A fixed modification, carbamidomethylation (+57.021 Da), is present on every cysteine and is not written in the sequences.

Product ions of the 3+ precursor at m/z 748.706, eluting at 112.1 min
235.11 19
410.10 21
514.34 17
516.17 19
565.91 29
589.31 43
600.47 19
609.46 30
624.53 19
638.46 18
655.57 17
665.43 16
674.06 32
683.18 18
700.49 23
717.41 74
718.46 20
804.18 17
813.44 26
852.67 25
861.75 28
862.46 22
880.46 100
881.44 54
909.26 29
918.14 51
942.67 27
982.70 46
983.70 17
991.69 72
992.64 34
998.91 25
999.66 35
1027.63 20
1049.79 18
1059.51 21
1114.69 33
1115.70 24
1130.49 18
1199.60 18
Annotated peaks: 589.31 -> y5 | 717.41 -> y6 | 880.46 -> y7 | 1027.63 -> y8 | 514.34 -> y8²⁺ | 1114.69 -> y9 | 804.18 -> y14²⁺ | 861.75 -> y15²⁺ | 918.14 -> y16²⁺ | 991.69 -> y17²⁺ | 410.10 -> b3 | 1059.51 -> b9 | 1130.49 -> b10 | 565.91 -> b10²⁺ | 609.46 -> b11²⁺ | 683.18 -> b12²⁺ | 942.67 -> b16²⁺ | 998.91 -> b17²⁺ | 1049.79 -> b18²⁺ | 862.46 -> y7-H2O | 982.70 -> y17-H2O²⁺ | 600.47 -> b11-H2O²⁺ | 674.06 -> b12-H2O²⁺ | 235.11 -> a2 | 718.46 -> y6 13C | 881.44 -> y7 13C | 1115.70 -> y9 13C
Call: DFFLDGHQVASFYQDLLTK
Estimated probability: 0.99
Mods: none | Matched intensity: 75% | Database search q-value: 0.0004 | Residues the ladder does not order: D1-F2, G6-V9, D15-L16

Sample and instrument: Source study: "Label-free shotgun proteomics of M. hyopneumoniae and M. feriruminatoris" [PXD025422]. The study's record names Mesomycoplasma hyopneumoniae 232 and Mycoplasma feriruminatoris. Experimental condition: strain: 232; material: cells; medium: Hayflick medium without glucose with 0.5% sodium pyruvate; time: 48 h growth. Digestion: trypsin. The mass spectrometer used was LTQ Orbitrap Velos, with CID as the fragmentation method. Fragment masses are of low resolution, good to about 0.5 m/z.